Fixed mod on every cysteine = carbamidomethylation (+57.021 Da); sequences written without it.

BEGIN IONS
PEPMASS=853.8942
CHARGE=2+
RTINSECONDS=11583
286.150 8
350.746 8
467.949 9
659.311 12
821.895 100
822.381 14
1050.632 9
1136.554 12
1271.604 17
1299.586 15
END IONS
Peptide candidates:
#1 [Formyl]-TRPEFYLNSYM[Oxidation]NK (35%)
#2 T[Formyl]RPEFYLNSYM[Oxidation]NK (5%)
The peaks do not settle the modification site.
Observed mass: 1705.774 Da
Matched peaks, assuming the first: 286.150 (b2); 659.311 (b5); 821.895 (p-CH4SO 2+); 822.381 (b6); 1136.554 (b9); 1271.604 (a10); 1299.586 (b10)

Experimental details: Source species: Homo sapiens. The sample: strain: adipose tissue-derived mesenchymal stem cells (passage 4); material: small extracellular vesicles from culture supernatant; treatment: none (control); medium: serum-free advanced DMEM with GlutaMAX; time: 48 h conditioning; extract: ultracentrifugation-enriched small extracellular vesicles, tryptic digest. Enzyme: trypsin. The peptides were measured on Q Exactive HF.